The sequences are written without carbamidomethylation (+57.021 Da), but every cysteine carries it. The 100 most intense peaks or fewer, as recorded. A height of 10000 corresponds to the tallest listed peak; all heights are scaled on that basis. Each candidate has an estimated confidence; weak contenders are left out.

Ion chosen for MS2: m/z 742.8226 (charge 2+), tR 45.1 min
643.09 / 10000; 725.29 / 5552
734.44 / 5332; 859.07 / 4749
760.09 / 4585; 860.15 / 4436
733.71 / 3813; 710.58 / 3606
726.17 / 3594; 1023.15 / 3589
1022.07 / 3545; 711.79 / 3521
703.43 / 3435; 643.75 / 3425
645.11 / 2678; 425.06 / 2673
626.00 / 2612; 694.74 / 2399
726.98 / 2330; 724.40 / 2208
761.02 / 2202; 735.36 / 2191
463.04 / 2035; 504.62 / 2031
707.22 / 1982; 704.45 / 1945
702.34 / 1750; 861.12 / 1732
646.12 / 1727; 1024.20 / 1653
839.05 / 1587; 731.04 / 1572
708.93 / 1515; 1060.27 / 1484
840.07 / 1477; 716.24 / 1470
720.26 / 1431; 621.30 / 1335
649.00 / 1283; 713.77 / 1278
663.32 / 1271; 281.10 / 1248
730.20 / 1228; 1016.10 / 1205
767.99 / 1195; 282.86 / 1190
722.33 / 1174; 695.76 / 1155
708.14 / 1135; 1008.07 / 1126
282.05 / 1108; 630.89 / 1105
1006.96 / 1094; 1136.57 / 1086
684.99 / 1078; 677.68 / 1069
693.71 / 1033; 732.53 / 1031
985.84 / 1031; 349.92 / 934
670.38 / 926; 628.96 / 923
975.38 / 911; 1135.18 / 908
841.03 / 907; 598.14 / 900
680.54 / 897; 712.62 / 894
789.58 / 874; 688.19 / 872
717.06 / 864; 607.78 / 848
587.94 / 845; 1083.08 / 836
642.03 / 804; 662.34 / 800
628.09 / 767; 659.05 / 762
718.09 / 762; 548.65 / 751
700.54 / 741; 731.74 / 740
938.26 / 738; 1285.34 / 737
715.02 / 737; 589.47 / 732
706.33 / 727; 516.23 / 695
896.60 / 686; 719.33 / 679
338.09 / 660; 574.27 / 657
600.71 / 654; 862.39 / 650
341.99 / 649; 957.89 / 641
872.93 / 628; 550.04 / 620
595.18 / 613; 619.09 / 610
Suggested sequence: M[Oxidation]SDLYVDGYSYR
Confidence: near certain
Mods: oxidation on M1
Chemical formula: C65H93N15O23S
Explained intensity: 28%
Cleavages seen: 8 of 11
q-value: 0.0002
Peak annotations:
ion	m/z
y2	338.09
b3	349.92
y3	425.06
b4	463.04
y4	587.94
a5	598.14
b5	626.00
y5-17	628.09
y5	645.11
b6	725.29
precursor-18^2	733.71
precursor-17^2	734.44
y6	760.09
y6 M+1	761.02
y7	859.07
y8	1022.07
b9	1060.27
y9	1135.18

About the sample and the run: Digest: trypsin. MS2 fragmentation method: CID. The fragment scans are low resolution (about ±0.5 m/z).